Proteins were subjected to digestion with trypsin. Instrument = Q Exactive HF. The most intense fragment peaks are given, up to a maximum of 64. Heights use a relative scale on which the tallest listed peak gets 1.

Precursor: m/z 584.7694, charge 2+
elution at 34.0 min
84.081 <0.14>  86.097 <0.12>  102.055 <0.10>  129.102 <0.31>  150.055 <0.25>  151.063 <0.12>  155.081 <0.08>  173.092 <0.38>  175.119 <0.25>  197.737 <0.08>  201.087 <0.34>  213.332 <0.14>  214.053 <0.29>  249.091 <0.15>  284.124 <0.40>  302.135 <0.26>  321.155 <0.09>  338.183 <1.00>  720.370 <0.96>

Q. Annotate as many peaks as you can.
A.
175.119	y1
338.183	y2
720.370	y6
201.087	b2
302.135	b3
321.155	y2-17
284.124	b3-18
173.092	a2
249.091	int. TM(ox)
86.097	immonium L/I
102.055	immonium E

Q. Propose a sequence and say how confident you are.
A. AETM(ox)PLGDYR
Match confidence: confident

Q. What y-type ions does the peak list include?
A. y1, y2 and y6.